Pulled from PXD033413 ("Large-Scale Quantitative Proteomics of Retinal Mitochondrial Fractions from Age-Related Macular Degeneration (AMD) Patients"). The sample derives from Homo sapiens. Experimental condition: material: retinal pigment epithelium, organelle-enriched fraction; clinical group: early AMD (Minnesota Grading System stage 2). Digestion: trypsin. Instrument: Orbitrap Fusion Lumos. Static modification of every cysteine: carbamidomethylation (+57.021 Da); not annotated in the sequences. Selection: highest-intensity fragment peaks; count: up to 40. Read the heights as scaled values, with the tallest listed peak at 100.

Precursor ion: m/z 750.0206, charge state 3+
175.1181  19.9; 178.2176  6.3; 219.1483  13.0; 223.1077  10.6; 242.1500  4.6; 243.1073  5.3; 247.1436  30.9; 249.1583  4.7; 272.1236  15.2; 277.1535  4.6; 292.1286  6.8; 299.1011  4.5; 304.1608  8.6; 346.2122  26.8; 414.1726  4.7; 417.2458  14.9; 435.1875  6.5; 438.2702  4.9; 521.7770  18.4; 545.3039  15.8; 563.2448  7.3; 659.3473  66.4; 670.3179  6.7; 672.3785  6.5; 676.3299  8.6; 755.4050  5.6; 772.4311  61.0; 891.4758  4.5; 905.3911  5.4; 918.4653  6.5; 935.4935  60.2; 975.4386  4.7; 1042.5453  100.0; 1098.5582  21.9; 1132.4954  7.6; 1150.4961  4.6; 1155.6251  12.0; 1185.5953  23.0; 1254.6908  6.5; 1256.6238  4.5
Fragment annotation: y1 +R (175.1181); y2 +E (304.1608); y3 +L (417.2458); y4 +Q (545.3039); y5 +N (659.3473); y6 +L (772.4311); y7 +Y (935.4935); y8 +Y (1098.5582); y9 +S (1185.5953); y10 +A (1256.6238); b3 +AAE (272.1236); b4 +Y (435.1875); b5 +Q (563.2448); b6 +L (676.3299); b8 +ND (905.3911); b11 +SAS (1150.4961); y6-NH3 (755.4050); y7-NH3 (918.4653); b11-H2O (1132.4954); internal-QL (242.1500); internal-NQ (243.1073); internal-YL-CO (249.1583); internal-YL (277.1535); internal-YQ (292.1286)
Rank 1: AAEYQLNDSASYYLNQLER
Confidence: near certain
Chemical formula: C98H146N26O35
Calculated monoisotopic mass: 2247.0444 Da
Matched intensity: 60%
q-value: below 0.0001
Protein's organism: Homo sapiens
Stretches of unproven order: A1-E3, N7-D8